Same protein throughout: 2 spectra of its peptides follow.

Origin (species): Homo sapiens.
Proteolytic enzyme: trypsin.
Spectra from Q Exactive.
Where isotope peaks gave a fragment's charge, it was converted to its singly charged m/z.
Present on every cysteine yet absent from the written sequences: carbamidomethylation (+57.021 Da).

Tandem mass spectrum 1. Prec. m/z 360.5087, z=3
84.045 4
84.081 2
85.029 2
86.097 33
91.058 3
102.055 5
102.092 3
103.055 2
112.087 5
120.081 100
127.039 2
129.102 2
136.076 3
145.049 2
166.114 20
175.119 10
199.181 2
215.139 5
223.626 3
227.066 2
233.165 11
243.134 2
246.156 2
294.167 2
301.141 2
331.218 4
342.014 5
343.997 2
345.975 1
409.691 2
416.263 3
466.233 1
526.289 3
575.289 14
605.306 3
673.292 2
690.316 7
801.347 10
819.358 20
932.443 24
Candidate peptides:
- FLEN[Deamidated]EDRR (99%)
Peak identities:
175.119 y1
331.218 y2
166.114 y2++
223.626 y3++
575.289 y4
690.316 y5
819.358 y6
932.443 y7
673.292 y5-NH3
801.347 y6-H2O
233.165 a2
215.139 internal LE-CO
243.134 internal LE
84.045 E-H2O immonium
86.097 L/I immonium
102.055 E immonium
112.087 R-NH3 immonium
120.081 F immonium

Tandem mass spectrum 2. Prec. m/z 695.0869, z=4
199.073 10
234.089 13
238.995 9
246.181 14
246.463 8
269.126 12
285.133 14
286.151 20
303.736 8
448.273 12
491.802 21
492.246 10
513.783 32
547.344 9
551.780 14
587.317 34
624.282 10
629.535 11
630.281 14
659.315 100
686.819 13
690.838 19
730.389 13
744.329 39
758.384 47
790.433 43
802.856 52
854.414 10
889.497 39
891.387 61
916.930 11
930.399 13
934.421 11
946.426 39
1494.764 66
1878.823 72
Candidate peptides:
- ERPFEVKDTEEEDFHVDQVTTVK (99%)
Peak identities:
246.181 y2
448.273 y4
547.344 y5
790.433 y7
889.497 y8
513.783 y9++
587.317 y10++
946.426 y16++
286.151 b2
659.315 b5
758.384 b6
551.780 b9++
802.856 b13++
630.281 b15+++
744.329 b18+++
269.126 b2-NH3
492.246 b8-H2O++
730.389 a6
690.838 precursor-NH3++++
285.133 internal FH

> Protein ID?
Alpha-1-antitrypsin (SERPINA1, P01009).

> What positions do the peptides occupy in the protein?
ERPFEVKDTEEEDFHVDQVTTVK (219-241), FLENEDRR (299-306).

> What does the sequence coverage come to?
Coverage 7% (31/418 residues).